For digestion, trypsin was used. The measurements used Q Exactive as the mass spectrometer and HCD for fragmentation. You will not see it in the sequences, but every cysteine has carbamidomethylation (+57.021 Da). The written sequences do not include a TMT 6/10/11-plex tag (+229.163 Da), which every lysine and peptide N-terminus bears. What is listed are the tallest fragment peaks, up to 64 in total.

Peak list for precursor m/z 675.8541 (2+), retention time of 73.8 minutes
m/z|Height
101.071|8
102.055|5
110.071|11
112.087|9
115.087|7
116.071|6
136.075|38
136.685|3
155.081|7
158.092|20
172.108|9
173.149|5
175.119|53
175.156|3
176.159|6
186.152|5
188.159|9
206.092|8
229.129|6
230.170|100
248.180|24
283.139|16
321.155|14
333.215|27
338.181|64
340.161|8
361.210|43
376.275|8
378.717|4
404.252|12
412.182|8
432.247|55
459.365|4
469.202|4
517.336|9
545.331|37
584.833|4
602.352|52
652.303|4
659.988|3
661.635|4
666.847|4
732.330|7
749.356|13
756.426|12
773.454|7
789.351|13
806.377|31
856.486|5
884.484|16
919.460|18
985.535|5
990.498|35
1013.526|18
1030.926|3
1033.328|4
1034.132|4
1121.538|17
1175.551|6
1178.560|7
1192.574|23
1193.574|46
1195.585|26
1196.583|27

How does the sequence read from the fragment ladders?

The precursor m/z of 675.8541 at charge 2+ translates to a neutral mass of 1349.694 Da.

y series, read from the C-terminus, starting from water plus a proton (19.018):
y1 175.119: +156.101 = R
y2 338.181: +163.062 = Y
y? 652.303: +314.122 = a gap that fits Q + W (order open)
y? 749.356: +97.053 = P
y? 806.377: +57.021 = G
y? 919.460: +113.083 = L/I
y? 990.498: +71.038 = A
Delta mass, final y ion to intact peptide (MH+): 360.20 = M with the terminal +229.16

The b series goes from the N-terminus, and its starting value is a proton (1.007):
b1 361.210: +360.203 = M with the terminal +229.16
b2 432.247: +71.037 = A
b3 545.331: +113.084 = L/I
b4 602.352: +57.021 = G
b6 756.426: +154.074 = a gap that fits G + P (order open)
b7 884.484: +128.058 = Q
b8 1013.526: +129.042 = E
The gap from the last b ion to the whole peptide (MH+, less water) is 319.16, which corresponds to a gap that fits R + Y (order open)

b 756.426 plus y 652.303 differs from the neutral mass plus two protons by 57.02 = G

The matched peptide is MALGPGQEYR, calculated mass 1349.696 Da. The steps do not tell L from I, so the letters chosen there are not shown by the ladders.

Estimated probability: 0.99
Fragment ions:
ion	m/z
imm. Q	101.071
imm. E	102.055
imm. R-17	112.087
imm. Y	136.075
GP internal	155.081
y1-17	158.092
y1	175.119
tag ion	230.170
PGQ internal	283.139
y2-17	321.155
a1	333.215
y2	338.181
GPGQ internal	340.161
b1	361.210
a2	404.252
PGQE internal	412.182
b2	432.247
a3	517.336
b3	545.331
b4	602.352
y5	652.303
precursor-18(2+)	666.847
y6-17	732.330
y6	749.356
b6	756.426
y7-17	789.351
y7	806.377
a7	856.486
b7	884.484
y8	919.460
a8	985.535
y9	990.498
b8	1013.526